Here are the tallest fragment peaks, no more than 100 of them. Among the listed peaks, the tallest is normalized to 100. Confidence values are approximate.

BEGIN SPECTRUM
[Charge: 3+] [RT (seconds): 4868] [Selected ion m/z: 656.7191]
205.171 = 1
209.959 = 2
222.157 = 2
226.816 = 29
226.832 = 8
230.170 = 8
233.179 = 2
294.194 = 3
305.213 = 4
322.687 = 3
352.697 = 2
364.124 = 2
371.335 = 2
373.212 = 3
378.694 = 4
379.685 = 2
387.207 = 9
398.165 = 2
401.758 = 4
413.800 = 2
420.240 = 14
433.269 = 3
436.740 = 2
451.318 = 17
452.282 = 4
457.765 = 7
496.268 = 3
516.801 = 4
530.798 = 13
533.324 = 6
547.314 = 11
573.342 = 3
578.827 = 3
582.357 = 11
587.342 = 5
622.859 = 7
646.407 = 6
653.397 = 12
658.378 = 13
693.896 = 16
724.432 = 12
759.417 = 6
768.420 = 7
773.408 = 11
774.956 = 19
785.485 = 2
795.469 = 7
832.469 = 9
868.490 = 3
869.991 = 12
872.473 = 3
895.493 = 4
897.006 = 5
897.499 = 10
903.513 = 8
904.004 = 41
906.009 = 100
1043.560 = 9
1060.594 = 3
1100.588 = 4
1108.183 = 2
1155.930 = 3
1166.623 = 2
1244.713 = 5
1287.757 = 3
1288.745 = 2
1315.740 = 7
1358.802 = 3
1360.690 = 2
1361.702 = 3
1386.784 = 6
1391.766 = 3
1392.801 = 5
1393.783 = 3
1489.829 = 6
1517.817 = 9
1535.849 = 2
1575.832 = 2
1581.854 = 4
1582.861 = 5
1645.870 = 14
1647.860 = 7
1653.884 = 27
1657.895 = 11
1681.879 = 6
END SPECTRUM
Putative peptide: (tmtpro)-DIIREELAAAMK(tmtpro)
Est. probability: 0.99
Alternatives: nothing close
Modified residues: a TMTpro tag on the N-terminus and a TMTpro tag on K12
Calculated monoisotopic mass: 1967.1371 Da
Error: -0.8 ppm
Intensity explained: 35%
Bonds covered: 10 of 11
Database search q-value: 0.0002
Protein: Outer membrane protein beta-barrel domain-containing protein (Bd1542, Q6MMT1)
Position in protein: 177-188
Organism: Bdellovibrio bacteriovorus
Precursor neutral mass: 1967.135 Da
Residues whose order the peaks leave open: none
Identified fragments:
cleaved tag	305.213
b4(2+)	401.758
b1	420.240
y1	451.318
b5-NH3(2+)	457.765
b6(2+)	530.798
b2	533.324
b7-NH3(2+)	578.827
y2	582.357
b7(2+)	587.342
b8(2+)	622.859
b3	646.407
y3	653.397
b9(2+)	658.378
b10(2+)	693.896
y4	724.432
b11(2+)	759.417
y11(2+)	774.956
b4-NH3	785.485
y5	795.469
b6-NH3	1043.560
b6	1060.594
b8	1244.713
a9	1287.757
b9	1315.740
b10	1386.784
a11	1489.829
b11	1517.817

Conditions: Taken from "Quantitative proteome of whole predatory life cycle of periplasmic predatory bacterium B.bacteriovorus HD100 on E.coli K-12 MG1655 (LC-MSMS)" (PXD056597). Sample organism: Bdellovibrio bacteriovorus HD100. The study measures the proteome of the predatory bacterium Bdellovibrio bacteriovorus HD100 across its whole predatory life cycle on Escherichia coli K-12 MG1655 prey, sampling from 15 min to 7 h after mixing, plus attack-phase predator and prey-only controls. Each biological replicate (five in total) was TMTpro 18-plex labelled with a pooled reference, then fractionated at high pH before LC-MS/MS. Conditions of this sample: strain: HD100 and K-12 MG1655; material: cell pellet; genotype: wild type; medium: Ca/HEPES buffer. Enzyme: trypsin. Tandem mass spectra were obtained on Orbitrap Fusion Lumos.